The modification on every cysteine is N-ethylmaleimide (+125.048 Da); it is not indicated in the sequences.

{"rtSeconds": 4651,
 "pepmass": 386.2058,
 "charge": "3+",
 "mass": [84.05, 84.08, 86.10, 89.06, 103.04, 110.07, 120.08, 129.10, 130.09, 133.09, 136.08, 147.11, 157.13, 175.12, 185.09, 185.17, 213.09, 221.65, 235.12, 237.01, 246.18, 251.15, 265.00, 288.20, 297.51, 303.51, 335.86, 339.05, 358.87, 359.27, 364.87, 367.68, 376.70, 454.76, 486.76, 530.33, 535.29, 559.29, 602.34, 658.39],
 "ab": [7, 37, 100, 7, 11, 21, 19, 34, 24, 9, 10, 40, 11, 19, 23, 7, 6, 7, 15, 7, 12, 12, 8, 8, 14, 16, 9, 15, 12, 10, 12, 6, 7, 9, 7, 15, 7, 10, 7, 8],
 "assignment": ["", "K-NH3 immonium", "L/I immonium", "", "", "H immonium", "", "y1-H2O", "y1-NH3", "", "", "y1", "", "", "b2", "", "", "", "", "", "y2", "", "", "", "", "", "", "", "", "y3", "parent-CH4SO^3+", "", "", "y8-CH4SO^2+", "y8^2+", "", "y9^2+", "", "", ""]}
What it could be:
1) SPHLTDM(+15.99)LVK	confident, 99%
Error: -0.2 ppm
Cleavages seen: 5 of 9
Protein match: HECT-type E3 ubiquitin transferase (HUWE1, X2JF73)
Residues: 4197-4206
Measured neutral mass: 1155.596 Da

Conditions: In terms of species, the sample is from Drosophila melanogaster. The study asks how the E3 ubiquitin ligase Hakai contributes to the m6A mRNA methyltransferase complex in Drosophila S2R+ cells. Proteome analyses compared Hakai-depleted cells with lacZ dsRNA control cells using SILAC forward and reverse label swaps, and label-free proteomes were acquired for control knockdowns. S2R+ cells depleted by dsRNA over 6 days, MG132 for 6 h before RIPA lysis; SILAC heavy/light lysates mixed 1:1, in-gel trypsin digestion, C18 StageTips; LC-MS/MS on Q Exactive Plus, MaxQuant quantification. Experimental condition: strain: S2R+; material: cells; genotype: control knockdown (lacZ dsRNA). Digestion of the proteins employed trypsin. MS/MS on Q Exactive Plus, fragmentation by HCD.